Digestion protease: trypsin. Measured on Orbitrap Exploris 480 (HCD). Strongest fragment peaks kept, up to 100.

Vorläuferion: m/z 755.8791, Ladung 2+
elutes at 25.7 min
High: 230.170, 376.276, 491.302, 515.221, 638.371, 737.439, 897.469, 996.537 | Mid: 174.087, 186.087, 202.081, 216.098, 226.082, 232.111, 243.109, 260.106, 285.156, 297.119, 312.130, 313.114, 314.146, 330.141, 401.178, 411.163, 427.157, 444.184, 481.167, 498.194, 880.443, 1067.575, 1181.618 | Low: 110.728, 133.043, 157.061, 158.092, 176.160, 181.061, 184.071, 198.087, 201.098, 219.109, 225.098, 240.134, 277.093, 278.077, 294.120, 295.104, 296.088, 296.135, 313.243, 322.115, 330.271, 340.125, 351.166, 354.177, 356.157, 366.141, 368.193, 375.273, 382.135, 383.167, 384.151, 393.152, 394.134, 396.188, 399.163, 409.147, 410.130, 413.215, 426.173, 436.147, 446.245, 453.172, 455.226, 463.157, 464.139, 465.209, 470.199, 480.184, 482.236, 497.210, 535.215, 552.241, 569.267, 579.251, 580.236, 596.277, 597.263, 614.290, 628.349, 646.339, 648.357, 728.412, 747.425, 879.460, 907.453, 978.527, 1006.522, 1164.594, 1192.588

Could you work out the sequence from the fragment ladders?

The precursor at m/z 755.8791 with charge 2+ has a neutral mass of 1509.744 Da.

From the C-terminus, the y series, with water plus one proton (19.018) as its origin:
y1 376.276: +357.258 = K(+229.16)
y2 491.302: +115.026 = D
y3 638.371: +147.069 = F
y4 737.439: +99.068 = V
y5 897.469: +160.030 = C(+57.02)
y6 996.537: +99.068 = V
y7 1067.575: +71.038 = A
y8 1181.618: +114.043 = N
Remainder from the last y ion to MH+: 329.13 = a gap of unknown composition

b ions in order from the N-terminus, measured from a proton (1.007):
b2 202.081: +201.074 = maybe N + S; order not shown
b3 330.141: +128.060 = Q
b4 444.184: +114.043 = N
b5 515.221: +71.037 = A
b6 614.290: +99.069 = V

That gives <gap 201.074>QNAVC[+57.0215]VFDK[+229.1629]; these steps do not settle the rest.

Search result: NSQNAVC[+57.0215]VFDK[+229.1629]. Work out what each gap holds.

The gap of 201.074 is NS, calculated 201.075.
The whole peptide comes to 1509.745 Da, against 1509.744 measured.

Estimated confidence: 99%
Peak assignments:
  133.043 imm. C(cam)
  158.092 internal-NA-CO
  174.087 a2
  184.071 b2-H2O
  186.087 internal-NA
  198.087 internal-SQ-H2O
  202.081 b2
  216.098 internal-SQ
  230.170 tag ion
  232.111 internal-VC[+57.0215]-CO
  243.109 internal-QN
  260.106 internal-VC[+57.0215]
  285.156 internal-NAV
  312.130 b3-H2O
  313.114 b3-NH3
  314.146 internal-QNA
  330.141 b3
  376.276 y1
  401.178 internal-SQNA
  413.215 internal-QNAV
  426.173 b4-H2O
  427.157 b4-NH3
  444.184 b4
  491.302 y2
  497.210 b5-H2O
  498.194 b5-NH3
  515.221 b5
  596.277 b6-H2O
  597.263 b6-NH3
  614.290 b6
  638.371 y3
  646.339 y9-H2O++
  737.439 y4
  879.460 y5-H2O
  880.443 y5-NH3
  897.469 y5
  978.527 y6-H2O
  996.537 y6
  1067.575 y7
  1164.594 y8-NH3
  1181.618 y8